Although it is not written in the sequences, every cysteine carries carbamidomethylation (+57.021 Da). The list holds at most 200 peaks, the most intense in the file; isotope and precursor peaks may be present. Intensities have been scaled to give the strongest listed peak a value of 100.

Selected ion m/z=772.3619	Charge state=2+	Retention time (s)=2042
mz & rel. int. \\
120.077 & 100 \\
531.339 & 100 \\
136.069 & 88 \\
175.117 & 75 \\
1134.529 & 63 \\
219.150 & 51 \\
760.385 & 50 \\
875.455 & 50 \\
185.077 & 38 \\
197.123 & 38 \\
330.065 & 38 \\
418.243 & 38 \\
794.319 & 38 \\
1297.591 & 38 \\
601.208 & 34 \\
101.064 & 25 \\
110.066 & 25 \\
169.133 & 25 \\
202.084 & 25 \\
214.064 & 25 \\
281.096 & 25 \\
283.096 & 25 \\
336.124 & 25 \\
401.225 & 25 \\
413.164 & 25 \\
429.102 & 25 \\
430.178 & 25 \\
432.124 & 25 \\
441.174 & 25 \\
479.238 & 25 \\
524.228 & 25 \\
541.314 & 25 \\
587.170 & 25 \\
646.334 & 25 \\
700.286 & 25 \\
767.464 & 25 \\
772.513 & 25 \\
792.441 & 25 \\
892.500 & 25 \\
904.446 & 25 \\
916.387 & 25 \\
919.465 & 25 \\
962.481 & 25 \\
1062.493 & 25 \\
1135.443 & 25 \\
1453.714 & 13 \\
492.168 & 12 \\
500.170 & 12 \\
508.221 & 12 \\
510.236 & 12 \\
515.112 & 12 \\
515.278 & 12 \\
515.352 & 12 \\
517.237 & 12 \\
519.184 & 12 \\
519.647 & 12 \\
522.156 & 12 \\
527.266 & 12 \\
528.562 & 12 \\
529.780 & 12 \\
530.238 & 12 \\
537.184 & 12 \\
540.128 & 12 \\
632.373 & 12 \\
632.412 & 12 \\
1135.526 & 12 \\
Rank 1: VFYGDSDNDITAAR
Probability: 99%
Not ruled out: nothing close
Modified residues: none
Elemental formula: C66H98N18O25
Mass error: +9.2 ppm
Matched intensity: 32%
Observed mass: 1542.709 Da
Order not shown by the fragments: V1-F2, G4-D5, T11-A13
Annotation:
y1 +R 175.117
y4 +TAA 418.243
y5 +I 531.339
y6 +D 646.334
y7 +N 760.385
y8 +D 875.455
y9 +S 962.481
y11 +GD 1134.529
y12 +Y 1297.591
y4-NH3 401.225
y10-H2O²⁺ 530.238
a2 219.150
internal-YGD 336.124
y11 iso1 1135.526

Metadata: The sample was digested using trypsin.